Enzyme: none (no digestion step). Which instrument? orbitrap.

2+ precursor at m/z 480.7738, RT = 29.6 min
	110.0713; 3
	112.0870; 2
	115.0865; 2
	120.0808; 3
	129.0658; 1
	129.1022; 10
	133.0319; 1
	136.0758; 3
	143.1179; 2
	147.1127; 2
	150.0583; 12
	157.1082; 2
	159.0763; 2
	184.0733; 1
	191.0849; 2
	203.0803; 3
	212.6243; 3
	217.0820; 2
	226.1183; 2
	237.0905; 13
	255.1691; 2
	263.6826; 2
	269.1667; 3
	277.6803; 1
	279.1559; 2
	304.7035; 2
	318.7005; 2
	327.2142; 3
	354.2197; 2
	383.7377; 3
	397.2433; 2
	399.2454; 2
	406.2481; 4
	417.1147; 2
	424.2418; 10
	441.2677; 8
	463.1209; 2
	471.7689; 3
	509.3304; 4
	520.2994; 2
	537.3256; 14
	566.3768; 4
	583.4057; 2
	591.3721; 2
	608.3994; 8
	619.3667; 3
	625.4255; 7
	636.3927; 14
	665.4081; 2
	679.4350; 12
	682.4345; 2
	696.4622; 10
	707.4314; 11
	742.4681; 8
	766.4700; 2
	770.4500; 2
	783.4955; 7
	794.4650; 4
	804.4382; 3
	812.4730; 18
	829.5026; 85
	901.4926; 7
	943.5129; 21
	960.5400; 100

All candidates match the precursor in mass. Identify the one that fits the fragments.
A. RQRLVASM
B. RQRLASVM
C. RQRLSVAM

A: RQRLVASM. Counting the matched b and y ions gives 7 for A, 5 for B and 5 for C.

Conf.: 99%
Explained peaks:
mz,ion
150.0583,y(1)
237.0905,y(2)
804.4382,y(7)
441.2677,b(3)
277.6803,b(4)^2
327.2142,b(5)^2
406.2481,b(7)^2
424.2418,b(3)-NH3
537.3256,b(4)-NH3
269.1667,b(4)-NH3^2
636.3927,b(5)-NH3
318.7005,b(5)-NH3^2
707.4314,b(6)-NH3
354.2197,b(6)-NH3^2
794.4650,b(7)-NH3
397.2433,b(7)-H2O^2
471.7689,prec-H2O^2
960.5400,prec
112.0870,R-NH3 immonium